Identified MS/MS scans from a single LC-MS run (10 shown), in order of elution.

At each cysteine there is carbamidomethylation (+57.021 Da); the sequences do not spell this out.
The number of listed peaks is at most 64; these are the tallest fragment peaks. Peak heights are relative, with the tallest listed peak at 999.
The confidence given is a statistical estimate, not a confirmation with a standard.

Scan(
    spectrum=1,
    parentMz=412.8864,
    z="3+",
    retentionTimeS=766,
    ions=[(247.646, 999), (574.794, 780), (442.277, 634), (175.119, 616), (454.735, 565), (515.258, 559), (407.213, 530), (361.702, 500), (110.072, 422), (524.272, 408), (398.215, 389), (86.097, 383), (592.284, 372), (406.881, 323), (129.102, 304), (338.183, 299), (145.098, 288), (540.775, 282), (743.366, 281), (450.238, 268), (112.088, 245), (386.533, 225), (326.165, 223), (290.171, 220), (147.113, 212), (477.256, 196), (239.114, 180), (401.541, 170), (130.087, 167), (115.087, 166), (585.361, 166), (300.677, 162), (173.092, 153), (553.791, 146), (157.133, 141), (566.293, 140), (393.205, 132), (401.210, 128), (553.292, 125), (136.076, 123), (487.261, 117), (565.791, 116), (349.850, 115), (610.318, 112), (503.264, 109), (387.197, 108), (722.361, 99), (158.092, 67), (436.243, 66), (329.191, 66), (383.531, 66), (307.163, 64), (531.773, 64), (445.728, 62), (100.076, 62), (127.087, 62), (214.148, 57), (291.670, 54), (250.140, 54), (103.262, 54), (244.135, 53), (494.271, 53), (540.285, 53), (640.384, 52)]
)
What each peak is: 175.119 y(1) +R, 338.183 y(2) +Y, 247.646 y(3)++ +R, 361.702 y(5)++ +LD, 454.735 y(7)++ +GE, 173.092 b(2) +AT, 329.191 b(3) +R, 515.258 b(5) +GE, 743.366 b(7) +LD, 450.238 b(8)++ +R, 531.773 b(9)++ +Y, 158.092 y(1)-NH3, 477.256 y(3)-NH3, 592.284 y(4)-NH3, 445.728 y(7)-H2O++, 524.272 y(8)-NH3++, 574.794 y(9)-NH3++, 145.098 a(2), 487.261 a(5), 406.881 precursor-H2O+++, 407.213 precursor-NH3+++, 86.097 immonium L/I, 112.088 immonium R-NH3, 136.076 immonium Y
Peptide: ATRGELDRYR [99%]
Matched intensity: 57%

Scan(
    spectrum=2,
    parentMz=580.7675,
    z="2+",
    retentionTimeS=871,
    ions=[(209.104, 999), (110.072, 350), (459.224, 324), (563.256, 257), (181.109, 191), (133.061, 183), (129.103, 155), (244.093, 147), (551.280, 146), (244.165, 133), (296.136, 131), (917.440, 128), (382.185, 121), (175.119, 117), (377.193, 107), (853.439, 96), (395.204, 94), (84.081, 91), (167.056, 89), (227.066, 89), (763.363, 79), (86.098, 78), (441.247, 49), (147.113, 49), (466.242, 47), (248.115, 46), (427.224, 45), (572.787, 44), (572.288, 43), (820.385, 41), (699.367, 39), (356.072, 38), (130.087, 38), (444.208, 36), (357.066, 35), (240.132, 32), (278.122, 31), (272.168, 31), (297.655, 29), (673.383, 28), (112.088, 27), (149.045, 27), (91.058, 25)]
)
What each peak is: 147.113 y(1) +K, 763.363 y(7), 382.185 y(7)++, 820.385 y(8) +G, 917.440 y(9) +P, 459.224 y(9)++, 244.093 b(2) +DQ, 129.103 y(1)-H2O, 130.087 y(1)-NH3, 699.367 y(7)-CH4SO, 853.439 y(9)-CH4SO, 427.224 y(9)-CH4SO++, 227.066 b(2)-NH3, 84.081 immonium K-NH3
Peptide: DQPGPEGSM(+15.99)VK [90%]
Matched intensity: 29%

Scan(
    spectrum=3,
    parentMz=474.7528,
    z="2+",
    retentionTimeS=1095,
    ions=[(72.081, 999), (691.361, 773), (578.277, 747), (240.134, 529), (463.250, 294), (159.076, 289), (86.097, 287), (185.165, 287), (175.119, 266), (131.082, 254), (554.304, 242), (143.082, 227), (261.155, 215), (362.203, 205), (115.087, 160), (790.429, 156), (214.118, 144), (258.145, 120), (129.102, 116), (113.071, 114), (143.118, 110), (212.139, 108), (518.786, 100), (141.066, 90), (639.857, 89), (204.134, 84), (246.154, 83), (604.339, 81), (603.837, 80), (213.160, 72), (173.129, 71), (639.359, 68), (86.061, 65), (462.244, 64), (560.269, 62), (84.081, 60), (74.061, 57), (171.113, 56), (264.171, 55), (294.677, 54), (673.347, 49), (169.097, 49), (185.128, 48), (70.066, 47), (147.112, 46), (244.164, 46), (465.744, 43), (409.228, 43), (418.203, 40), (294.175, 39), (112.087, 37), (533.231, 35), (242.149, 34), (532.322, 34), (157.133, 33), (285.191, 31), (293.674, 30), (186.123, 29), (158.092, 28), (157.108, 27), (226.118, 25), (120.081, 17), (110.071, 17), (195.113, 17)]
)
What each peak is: 147.112 y(1) +K, 204.134 y(2) +G, 261.155 y(3) +G, 362.203 y(4) +T, 463.250 y(5) +T, 578.277 y(6) +D, 691.361 y(7) +I, 790.429 y(8) +V, 159.076 b(2) +GT, 258.145 b(3) +V, 129.102 y(1)-H2O, 186.123 y(2)-H2O, 560.269 y(6)-H2O, 673.347 y(7)-H2O, 141.066 b(2)-H2O, 240.134 b(3)-H2O, 131.082 a(2), 465.744 precursor-H2O++, 185.165 VI-CO internal, 213.160 VI internal, 72.081 immonium V, 74.061 immonium T, 84.081 immonium K-NH3, 86.097 immonium L/I
Peptide: GTVIDTTGGK [99%]
Matched intensity: 67%

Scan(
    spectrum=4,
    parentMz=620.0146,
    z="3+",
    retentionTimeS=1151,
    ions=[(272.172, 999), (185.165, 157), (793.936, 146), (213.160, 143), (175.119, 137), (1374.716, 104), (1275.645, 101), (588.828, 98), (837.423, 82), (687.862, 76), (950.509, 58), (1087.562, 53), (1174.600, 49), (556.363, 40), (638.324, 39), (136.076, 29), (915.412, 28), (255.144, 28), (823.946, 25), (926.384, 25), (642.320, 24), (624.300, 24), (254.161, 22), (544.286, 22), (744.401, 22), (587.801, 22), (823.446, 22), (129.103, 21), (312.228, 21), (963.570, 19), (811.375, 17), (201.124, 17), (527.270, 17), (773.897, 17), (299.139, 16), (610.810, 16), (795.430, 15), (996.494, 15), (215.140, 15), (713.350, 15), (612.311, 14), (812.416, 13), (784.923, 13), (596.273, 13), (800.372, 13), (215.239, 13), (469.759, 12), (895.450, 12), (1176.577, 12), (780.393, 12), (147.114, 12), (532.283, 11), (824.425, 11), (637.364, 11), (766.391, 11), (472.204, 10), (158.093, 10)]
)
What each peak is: 175.119 y(1) +R, 272.172 y(2) +P, 895.450 y(8), 773.897 y(14)++, 823.446 y(15)++ +V, 213.160 b(2) +VI, 312.228 b(3) +V, 637.364 b(6) +TSH, 963.570 b(9) +LGR, 793.936 b(15)++, 158.093 y(1)-NH3, 254.161 y(2)-H2O, 255.144 y(2)-NH3, 596.273 y(5)-NH3, 780.393 y(7)-H2O, 784.923 b(15)-H2O++, 185.165 a(2), 201.124 VT internal, 624.300 PKGEPD internal, 823.946 y(15)++ 13C
Peptide: VIVTSHLGRPKGEPDPR [90%]
Matched intensity: 62%

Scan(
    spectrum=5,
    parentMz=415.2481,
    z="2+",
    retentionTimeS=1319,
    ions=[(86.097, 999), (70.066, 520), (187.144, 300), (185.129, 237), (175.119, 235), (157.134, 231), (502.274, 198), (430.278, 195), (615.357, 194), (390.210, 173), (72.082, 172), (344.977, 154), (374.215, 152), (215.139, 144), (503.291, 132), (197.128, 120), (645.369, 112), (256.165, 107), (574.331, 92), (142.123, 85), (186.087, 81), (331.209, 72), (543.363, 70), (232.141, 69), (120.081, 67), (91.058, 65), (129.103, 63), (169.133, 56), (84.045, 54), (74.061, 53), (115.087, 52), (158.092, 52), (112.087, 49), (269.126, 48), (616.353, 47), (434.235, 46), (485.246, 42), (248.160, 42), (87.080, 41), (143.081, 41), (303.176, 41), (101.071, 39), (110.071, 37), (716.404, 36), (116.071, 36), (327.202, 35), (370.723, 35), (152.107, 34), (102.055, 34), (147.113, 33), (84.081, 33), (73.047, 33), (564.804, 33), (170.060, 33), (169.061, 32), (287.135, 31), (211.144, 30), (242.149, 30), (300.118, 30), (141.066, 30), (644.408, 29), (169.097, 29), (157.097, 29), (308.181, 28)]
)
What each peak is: 175.119 y(1) +R, 390.210 y(4) +GAS, 503.291 y(5) +I, 574.331 y(6) +A, 645.369 y(7) +A, 716.404 y(8) +A, 185.129 b(2) +LA, 256.165 b(3) +A, 327.202 b(4) +A, 158.092 y(1)-NH3, 157.134 a(2), 242.149 AIG internal, 86.097 immonium L/I, 112.087 immonium R-NH3
Peptide: LAAAIGASR [95%]
Matched intensity: 39%

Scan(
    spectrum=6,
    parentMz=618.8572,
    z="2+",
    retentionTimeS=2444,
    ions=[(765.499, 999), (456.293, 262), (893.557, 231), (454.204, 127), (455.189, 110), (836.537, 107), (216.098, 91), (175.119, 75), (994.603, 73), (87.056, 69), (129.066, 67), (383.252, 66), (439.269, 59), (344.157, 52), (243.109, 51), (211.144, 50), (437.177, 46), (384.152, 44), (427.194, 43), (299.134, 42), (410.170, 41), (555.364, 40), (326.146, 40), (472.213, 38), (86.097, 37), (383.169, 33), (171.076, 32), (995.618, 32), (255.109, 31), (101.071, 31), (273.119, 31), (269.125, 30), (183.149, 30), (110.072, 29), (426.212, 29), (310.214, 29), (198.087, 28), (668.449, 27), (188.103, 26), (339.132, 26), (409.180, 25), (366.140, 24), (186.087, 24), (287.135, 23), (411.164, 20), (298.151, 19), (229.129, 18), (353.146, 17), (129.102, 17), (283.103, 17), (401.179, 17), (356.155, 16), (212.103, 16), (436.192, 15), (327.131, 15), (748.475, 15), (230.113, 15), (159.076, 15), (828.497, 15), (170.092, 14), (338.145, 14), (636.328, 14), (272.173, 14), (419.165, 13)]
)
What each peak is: 175.119 y(1) +R, 456.293 y(4) +PLA, 555.364 y(5) +V, 668.449 y(6) +L, 765.499 y(7) +P, 383.252 y(7)++, 836.537 y(8) +A, 893.557 y(9) +G, 994.603 y(10) +T, 129.066 b(2) +GA, 243.109 b(3) +N, 344.157 b(4) +T, 401.179 b(5) +G, 472.213 b(6) +A, 229.129 y(2)-NH3, 439.269 y(4)-NH3, 748.475 y(7)-NH3, 326.146 b(4)-H2O, 327.131 b(4)-NH3, 383.169 b(5)-H2O, 384.152 b(5)-NH3, 454.204 b(6)-H2O, 455.189 b(6)-NH3, 101.071 a(2), 159.076 TG internal, 183.149 PL-CO internal, 186.087 AN internal, 188.103 NT-CO internal, 198.087 NT-H2O internal, 211.144 PL internal, 212.103 TGA-H2O internal, 216.098 NT internal, 230.113 TGA internal, 255.109 NTG-H2O internal, 269.125 ANT-H2O internal, 273.119 NTG internal, 287.135 ANT internal, 310.214 PLV internal, 86.097 immonium L/I, 87.056 immonium N
Peptide: GANTGAPLVPLAR [99%]
Matched intensity: 85%

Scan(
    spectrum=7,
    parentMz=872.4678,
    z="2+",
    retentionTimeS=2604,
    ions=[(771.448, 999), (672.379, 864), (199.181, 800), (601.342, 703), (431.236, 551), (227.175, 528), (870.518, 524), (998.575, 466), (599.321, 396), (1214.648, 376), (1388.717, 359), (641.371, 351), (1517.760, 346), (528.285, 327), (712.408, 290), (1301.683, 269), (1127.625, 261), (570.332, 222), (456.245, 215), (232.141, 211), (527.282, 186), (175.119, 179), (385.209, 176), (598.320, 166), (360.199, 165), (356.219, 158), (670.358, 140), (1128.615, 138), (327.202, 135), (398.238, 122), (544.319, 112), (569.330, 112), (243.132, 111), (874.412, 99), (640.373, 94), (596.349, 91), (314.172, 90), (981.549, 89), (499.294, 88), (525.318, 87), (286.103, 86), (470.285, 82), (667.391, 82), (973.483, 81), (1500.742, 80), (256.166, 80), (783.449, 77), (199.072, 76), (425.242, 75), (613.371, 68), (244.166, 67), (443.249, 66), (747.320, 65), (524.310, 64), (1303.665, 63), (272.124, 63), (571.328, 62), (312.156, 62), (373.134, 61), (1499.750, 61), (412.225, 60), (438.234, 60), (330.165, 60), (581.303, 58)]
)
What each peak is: 175.119 y(1) +R, 232.141 y(2) +G, 360.199 y(3) +Q, 431.236 y(4) +A, 544.319 y(5) +I, 601.342 y(6) +G, 672.379 y(7) +A, 771.448 y(8) +V, 870.518 y(9) +V, 998.575 y(10) +Q, 1127.625 y(11) +E, 1214.648 y(12) +S, 1301.683 y(13) +S, 1388.717 y(14) +S, 1517.760 y(15) +E, 227.175 b(2) +II, 356.219 b(3) +E, 443.249 b(4) +S, 874.412 b(8), 973.483 b(9) +V, 981.549 y(10)-NH3, 599.321 y(12)-NH3++, 1499.750 y(15)-H2O, 1500.742 y(15)-NH3, 425.242 b(4)-H2O, 199.181 a(2), 243.132 IE internal, 312.156 IES-H2O internal, 327.202 QVV internal, 330.165 IES internal, 398.238 QVVA internal, 456.245 EQVV internal
Peptide: IIESSSEQVVAGIAQGR [99%]
Matched intensity: 72%

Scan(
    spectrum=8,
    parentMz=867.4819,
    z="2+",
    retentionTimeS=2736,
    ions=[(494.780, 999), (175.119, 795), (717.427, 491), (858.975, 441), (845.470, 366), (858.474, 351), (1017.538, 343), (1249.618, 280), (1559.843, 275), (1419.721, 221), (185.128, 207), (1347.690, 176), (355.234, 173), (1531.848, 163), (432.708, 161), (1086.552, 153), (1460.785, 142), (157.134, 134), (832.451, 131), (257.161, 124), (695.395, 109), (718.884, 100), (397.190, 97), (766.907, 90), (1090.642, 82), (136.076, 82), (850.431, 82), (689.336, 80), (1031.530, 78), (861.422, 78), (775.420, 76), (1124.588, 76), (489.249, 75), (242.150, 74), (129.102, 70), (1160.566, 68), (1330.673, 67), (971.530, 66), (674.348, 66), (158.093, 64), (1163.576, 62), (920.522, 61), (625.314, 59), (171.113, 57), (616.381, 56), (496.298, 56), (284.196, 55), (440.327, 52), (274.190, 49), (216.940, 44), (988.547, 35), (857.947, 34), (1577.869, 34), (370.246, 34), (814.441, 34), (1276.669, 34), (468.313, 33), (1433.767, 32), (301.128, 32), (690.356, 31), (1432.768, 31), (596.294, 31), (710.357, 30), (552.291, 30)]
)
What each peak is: 175.119 y(1) +R, 274.190 y(2) +V, 616.381 y(6), 717.427 y(7) +T, 832.451 y(8) +D, 988.547 y(9) +R, 494.780 y(9)++, 552.291 y(10)++ +D, 718.884 y(13)++ +GLY, 775.420 y(14)++ +I, 185.128 b(2) +LA, 355.234 b(4) +IG, 468.313 b(5) +L, 1017.538 b(9), 1276.669 b(12) +TTG, 1347.690 b(13) +A, 674.348 b(13)++, 1460.785 b(14) +L, 1559.843 b(15) +V, 158.093 y(1)-NH3, 257.161 y(2)-NH3, 370.246 y(3)-NH3, 814.441 y(8)-H2O, 971.530 y(9)-NH3, 1086.552 y(10)-NH3, 1249.618 y(11)-NH3, 625.314 y(11)-NH3++, 1419.721 y(13)-NH3, 710.357 y(13)-NH3++, 766.907 y(14)-NH3++, 1330.673 b(13)-NH3, 157.134 a(2), 1531.848 a(15), 858.474 precursor-H2O++, 858.975 precursor-NH3++, 171.113 IG internal, 242.150 AIG internal, 284.196 IGL internal, 136.076 immonium Y
Peptide: LAIGLYDRDTTGALVR [99%]
Matched intensity: 78%

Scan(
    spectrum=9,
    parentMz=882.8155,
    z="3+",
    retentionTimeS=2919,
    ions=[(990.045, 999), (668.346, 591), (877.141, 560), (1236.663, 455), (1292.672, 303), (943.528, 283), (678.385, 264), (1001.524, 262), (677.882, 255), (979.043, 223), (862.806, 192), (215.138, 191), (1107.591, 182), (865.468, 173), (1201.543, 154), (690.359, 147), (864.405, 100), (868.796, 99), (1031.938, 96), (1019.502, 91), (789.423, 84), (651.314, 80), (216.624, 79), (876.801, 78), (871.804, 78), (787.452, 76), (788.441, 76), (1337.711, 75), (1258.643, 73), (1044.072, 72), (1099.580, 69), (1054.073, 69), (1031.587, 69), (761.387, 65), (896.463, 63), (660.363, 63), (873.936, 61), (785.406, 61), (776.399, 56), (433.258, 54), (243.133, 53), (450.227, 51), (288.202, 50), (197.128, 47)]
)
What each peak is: 668.346 y(5), 896.463 y(7) +LD, 1292.672 y(10) +PWL, 943.528 y(16)++, 979.043 y(17)++ +A, 1107.591 y(19)++ +QE, 433.258 b(3) +LYR, 690.359 b(5) +QE, 761.387 b(6) +A, 677.882 b(12)++, 990.045 b(17)++, 1054.073 b(18)++ +Q, 1236.663 b(21)++ +HLD, 651.314 y(5)-NH3, 1258.643 y(21)-NH3++, 876.801 precursor-H2O+++, 877.141 precursor-NH3+++, 678.385 b(12)++ 13C
Peptide: LYRQEAPGLGLRPWLLDQHLDR [90%]
Matched intensity: 66%

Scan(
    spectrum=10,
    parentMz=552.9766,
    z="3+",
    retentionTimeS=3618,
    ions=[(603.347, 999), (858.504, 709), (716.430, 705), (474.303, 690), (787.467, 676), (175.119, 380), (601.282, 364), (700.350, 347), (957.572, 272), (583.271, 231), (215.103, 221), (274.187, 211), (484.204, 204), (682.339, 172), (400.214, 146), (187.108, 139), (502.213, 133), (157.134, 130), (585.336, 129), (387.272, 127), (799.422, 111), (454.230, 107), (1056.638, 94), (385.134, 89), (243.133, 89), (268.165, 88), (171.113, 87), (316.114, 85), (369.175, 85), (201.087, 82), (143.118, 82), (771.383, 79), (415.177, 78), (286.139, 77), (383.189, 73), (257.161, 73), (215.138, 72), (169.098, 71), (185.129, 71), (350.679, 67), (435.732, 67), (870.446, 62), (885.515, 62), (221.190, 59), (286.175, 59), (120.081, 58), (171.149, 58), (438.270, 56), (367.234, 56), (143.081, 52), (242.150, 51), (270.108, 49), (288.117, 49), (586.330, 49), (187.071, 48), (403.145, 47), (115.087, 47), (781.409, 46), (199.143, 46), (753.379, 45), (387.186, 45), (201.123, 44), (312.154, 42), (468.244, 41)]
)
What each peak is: 175.119 y(1) +R, 274.187 y(2) +V, 387.272 y(3) +L, 474.303 y(4) +S, 603.347 y(5) +E, 716.430 y(6) +L, 787.467 y(7) +A, 858.504 y(8) +A, 957.572 y(9) +V, 1056.638 y(10) +V, 215.103 b(2) +VD, 286.139 b(3) +A, 502.213 b(5) +ES, 601.282 b(6) +V, 700.350 b(7) +V, 799.422 b(8) +V, 257.161 y(2)-NH3, 585.336 y(5)-H2O, 484.204 b(5)-H2O, 583.271 b(6)-H2O, 682.339 b(7)-H2O, 781.409 b(8)-H2O, 187.108 a(2), 115.087 AA-CO internal, 143.081 AA internal, 143.118 VA-CO internal, 157.134 AL-CO internal, 171.113 VA internal, 171.149 VV-CO internal, 185.129 AL internal, 187.071 DA internal, 199.143 VV internal, 201.087 AE internal, 201.123 SL internal, 215.138 LE-CO internal, 242.150 VAA internal, 243.133 LE internal, 268.165 SVV-H2O internal, 270.108 AES-H2O internal, 286.175 SVV internal, 288.117 AES internal, 316.114 DAE internal, 387.186 AESV internal, 403.145 DAES internal
Peptide: VDAESVVVAALESLVR [99%]
Matched intensity: 86%

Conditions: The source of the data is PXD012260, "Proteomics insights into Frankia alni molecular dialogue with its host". Organism: Frankia alni ACN14a. Experimental condition: strain: ACN14a. The peptides come from proteins digested with trypsin. Instrument: Q Exactive.